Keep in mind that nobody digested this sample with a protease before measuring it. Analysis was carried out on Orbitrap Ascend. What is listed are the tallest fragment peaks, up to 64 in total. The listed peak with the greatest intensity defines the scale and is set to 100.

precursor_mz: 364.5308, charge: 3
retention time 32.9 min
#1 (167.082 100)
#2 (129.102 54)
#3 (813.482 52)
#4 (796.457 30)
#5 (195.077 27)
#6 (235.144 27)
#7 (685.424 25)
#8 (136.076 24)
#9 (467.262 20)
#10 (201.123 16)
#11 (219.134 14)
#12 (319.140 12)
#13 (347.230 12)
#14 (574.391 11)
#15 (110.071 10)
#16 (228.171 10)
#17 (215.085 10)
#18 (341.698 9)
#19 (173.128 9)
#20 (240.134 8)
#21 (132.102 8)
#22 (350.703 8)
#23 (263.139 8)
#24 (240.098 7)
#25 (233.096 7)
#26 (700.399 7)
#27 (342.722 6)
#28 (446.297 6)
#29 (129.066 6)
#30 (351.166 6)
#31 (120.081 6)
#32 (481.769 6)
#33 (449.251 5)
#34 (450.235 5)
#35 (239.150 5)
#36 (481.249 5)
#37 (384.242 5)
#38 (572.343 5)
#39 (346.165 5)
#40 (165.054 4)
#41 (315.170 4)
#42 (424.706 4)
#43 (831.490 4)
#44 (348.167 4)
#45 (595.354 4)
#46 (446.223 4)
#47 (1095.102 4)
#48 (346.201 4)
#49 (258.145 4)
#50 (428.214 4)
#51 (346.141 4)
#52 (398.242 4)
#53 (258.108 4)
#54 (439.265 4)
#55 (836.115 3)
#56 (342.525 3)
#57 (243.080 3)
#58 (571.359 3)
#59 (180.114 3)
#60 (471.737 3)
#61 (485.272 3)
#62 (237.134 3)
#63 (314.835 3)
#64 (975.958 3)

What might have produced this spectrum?
EMEQKVKSL - 99%

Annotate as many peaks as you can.
| m/z | ion |
|---|---|
| 132.102 | y1 |
| 201.123 | y2-18 |
| 219.134 | y2 |
| 233.096 | a2 |
| 243.080 | b2-18 |
| 342.722 | y6-18^2 |
| 347.230 | y3 |
| 446.297 | y4 |
| 471.737 | b8-18^2 |
| 481.769 | y8^2 |
| 485.272 | internal EQKV |
| 574.391 | y5 |
| 685.424 | y6-17 |
| 813.482 | y7-18 |
| 831.490 | y7 |

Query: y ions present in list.
y1, y2, y3, y4, y5, y7 and y8.